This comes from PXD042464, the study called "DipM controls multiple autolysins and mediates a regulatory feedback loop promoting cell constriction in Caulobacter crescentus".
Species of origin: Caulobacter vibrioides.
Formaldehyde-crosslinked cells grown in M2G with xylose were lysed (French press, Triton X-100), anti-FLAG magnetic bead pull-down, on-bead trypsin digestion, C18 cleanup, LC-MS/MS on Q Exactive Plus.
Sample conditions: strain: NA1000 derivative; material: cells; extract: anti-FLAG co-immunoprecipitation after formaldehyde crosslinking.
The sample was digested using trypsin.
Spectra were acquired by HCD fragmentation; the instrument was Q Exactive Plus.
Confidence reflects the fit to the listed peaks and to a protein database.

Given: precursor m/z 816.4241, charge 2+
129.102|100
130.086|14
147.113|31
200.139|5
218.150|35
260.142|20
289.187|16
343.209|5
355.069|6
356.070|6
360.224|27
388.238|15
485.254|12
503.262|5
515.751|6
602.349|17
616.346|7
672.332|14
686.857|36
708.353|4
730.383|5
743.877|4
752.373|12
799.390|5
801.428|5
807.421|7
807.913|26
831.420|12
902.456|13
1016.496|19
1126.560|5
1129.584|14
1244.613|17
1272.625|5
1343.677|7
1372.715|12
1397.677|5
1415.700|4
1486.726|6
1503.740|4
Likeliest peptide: KMKDLNANDLEAAAK, high
Modified residues: none | Theoretical neutral mass: 1630.8349 Da | Error: -0.7 ppm | Cleavages seen: 12 of 14 | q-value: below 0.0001 | Organism: Caulobacter vibrioides | Observed mass: 1630.834 Da | Residues whose order the peaks leave open: N8-D9, L10-E11
Fragment ions: 129.102 is y1-H2O; 130.086 is y1-NH3; 147.113 is y1; 200.139 is y2-H2O; 218.150 is y2; 260.142 is b2; 289.187 is y3; 360.224 is y4; 388.238 is b3; 485.254 is b4-H2O; 503.262 is b4; 515.751 is b9 2+; 602.349 is y6; 616.346 is b5; 672.332 is b12 2+; 686.857 is y13 2+; 730.383 is b6; 752.373 is y14 2+; 801.428 is b7; 807.421 is p-H2O 2+; 807.913 is p-NH3 2+; 831.420 is y8; 902.456 is y9; 1016.496 is y10; 1126.560 is b10-NH3; 1129.584 is y11; 1244.613 is y12; 1272.625 is b11; 1343.677 is b12; 1372.715 is y13; 1397.677 is b13-NH3; 1486.726 is y14-NH3; 1503.740 is y14